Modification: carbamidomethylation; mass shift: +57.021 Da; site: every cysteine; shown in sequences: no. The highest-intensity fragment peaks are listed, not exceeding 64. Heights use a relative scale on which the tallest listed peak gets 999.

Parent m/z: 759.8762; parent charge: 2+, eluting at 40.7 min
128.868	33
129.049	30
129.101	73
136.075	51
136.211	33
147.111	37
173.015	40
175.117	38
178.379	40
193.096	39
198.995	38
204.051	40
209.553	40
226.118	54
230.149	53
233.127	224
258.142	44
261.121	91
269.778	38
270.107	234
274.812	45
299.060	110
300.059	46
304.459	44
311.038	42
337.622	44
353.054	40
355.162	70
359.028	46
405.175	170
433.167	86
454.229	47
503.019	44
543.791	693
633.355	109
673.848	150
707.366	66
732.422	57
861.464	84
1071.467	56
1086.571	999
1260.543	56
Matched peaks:
m/z 129.101: y1-H2O
m/z 136.075: immonium Y
m/z 147.111: y1
m/z 226.118: internal-PQ
m/z 233.127: internal-PY-CO
m/z 258.142: y2-NH3
m/z 261.121: internal-PY
m/z 270.107: b3
m/z 355.162: internal-PQE
m/z 405.175: a4
m/z 433.167: b4
m/z 454.229: internal-PQEV
m/z 543.791: y10++
m/z 633.355: y6
m/z 673.848: y12++
m/z 732.422: y7
m/z 861.464: y8
m/z 1086.571: y10
ID: GDPYPQEVSATVQK (prob. 99%)
Molecular formula: C66H103N17O24
Monoisotopic mass: 1517.7362 Da
Matched intensity: 75%
Cleavages seen: 7 of 13
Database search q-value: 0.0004
Protein's organism: Homo sapiens
Order not shown by the fragments: G1-D2, P5-Q6, S9-Q13

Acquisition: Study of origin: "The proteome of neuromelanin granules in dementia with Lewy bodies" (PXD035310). Material from Homo sapiens was analysed. Proteins were cut into peptides with trypsin. Peptides were fragmented with HCD and the spectra were recorded on Orbitrap Fusion Lumos.